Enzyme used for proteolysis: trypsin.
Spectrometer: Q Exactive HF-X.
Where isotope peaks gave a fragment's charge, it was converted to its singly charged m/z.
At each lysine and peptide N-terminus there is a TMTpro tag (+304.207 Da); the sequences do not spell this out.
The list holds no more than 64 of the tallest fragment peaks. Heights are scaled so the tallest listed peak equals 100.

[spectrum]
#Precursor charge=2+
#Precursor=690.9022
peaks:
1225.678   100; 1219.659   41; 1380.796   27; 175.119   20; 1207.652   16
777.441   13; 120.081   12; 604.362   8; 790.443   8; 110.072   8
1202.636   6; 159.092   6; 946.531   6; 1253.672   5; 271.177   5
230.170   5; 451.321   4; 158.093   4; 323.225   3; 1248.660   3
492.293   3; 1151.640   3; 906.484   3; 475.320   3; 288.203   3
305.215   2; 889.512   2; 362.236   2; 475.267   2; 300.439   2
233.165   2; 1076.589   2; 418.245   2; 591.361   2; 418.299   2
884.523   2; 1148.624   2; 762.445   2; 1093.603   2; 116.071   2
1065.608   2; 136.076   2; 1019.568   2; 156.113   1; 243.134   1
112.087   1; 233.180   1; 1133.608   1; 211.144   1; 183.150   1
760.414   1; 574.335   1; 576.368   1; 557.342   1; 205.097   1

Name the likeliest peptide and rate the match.
  GLEWVGFIR | confident

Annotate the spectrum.
immonium R-NH3 at 112.09, immonium F at 120.08, y_1-NH3 at 158.09, immonium W at 159.09, y_1 at 175.12, y_2-NH3 at 271.18, y_2 at 288.20, whole tag at 305.22, b_1 at 362.24, y_3-NH3 at 418.25, y_4-NH3 at 475.27, b_2 at 475.32, y_4 at 492.29, y_5-NH3 at 574.34, a_3 at 576.37, y_5 at 591.36, b_3 at 604.36, y_6-NH3 at 760.41, a_4 at 762.45, y_6 at 777.44, b_4 at 790.44, b_5 at 889.51, y_7 at 906.48, b_6 at 946.53, y_8 at 1019.57, a_7 at 1065.61, b_7 at 1093.60, precursor at 1380.80

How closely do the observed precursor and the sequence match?
Calculated m/z: 690.9016; error: +0.9 ppm.

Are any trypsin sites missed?
Zero missed sites.